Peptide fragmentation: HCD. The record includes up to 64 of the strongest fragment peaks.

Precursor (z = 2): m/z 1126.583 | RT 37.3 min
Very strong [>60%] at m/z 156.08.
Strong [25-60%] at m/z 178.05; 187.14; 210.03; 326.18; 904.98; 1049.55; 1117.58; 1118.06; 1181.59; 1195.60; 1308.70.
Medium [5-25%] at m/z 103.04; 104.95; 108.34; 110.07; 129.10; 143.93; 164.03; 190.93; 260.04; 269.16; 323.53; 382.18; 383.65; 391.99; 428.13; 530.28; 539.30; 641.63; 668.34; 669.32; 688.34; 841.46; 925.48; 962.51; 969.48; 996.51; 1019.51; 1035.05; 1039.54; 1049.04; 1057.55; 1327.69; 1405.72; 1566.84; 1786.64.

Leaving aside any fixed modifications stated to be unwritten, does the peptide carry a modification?
No.

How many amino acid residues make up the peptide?
It contains 20 residues.

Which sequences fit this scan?
TIDDLEEKLAQAKEENVGLH - 0.99

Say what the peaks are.
156.08	y1
269.16	y2
326.18	y3
539.30	y5
668.34	y6
925.48	y8
996.51	y9
1195.60	y11
1308.70	y12
1019.51	y18++
1057.55	b9
1327.69	b12
1049.04	b19++
669.32	b6-H2O
1039.54	b9-H2O
187.14	a2
1117.58	prec-H2O++
1118.06	prec-NH3++
110.07	Imm-H
1049.55	b19++ 13C

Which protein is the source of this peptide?
Tropomyosin alpha-4 chain (TPM4, P67936), residues 216 to 235.

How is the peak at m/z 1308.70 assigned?
It is y12 at m/z 1308.70: the last 12 residues (LAQAKEENVGLH), charge 1+.

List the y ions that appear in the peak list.
y1, y2, y3, y5, y6, y8, y9, y11, y12 and y18.